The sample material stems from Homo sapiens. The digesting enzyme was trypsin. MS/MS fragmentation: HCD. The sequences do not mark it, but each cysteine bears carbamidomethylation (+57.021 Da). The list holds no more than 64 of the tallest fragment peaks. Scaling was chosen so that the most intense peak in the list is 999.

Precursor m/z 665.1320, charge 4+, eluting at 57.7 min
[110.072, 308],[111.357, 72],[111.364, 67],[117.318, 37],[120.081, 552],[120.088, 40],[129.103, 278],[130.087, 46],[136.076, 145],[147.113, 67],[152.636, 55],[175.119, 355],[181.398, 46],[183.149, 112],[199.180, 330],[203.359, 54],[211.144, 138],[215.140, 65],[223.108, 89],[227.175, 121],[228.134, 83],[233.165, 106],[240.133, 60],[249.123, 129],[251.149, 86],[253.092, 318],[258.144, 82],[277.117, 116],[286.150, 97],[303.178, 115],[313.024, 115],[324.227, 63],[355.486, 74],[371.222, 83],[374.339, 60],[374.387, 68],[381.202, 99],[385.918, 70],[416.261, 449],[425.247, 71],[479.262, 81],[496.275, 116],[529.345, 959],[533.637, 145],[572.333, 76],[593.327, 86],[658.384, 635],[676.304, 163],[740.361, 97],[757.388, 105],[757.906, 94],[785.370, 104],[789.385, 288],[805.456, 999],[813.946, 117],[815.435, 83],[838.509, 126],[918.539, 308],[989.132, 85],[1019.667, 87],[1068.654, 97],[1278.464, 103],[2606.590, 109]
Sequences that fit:
1. ILHDFYIEKEKPLLIFEILQR [0.99]
Modifications: none
Elemental formula: C128H201N29O32
Calculated mass: 2656.4992 Da
Protein: RNA polymerase II-associated protein 3 (RPAP3, Q9H6T3)
Organism: Homo sapiens
Neutral mass: 2656.499 Da
Assigned peaks: immonium H at 110.07; immonium F at 120.08; immonium Y at 136.08; y1 at 175.12; internal PL-CO at 183.15; a2 at 199.18; internal PL at 211.14; b2 at 227.18; b4^2 at 240.13; internal FE-CO at 249.12; internal LH at 251.15; internal HD at 253.09; internal EK at 258.14; internal FE at 277.12; y2-NH3 at 286.15; y2 at 303.18; internal PLL at 324.23; y3 at 416.26; b4 at 479.26; y4 at 529.35; y5 at 658.38; b6 at 789.39; y6 at 805.46; b13^2 at 813.95; y7 at 918.54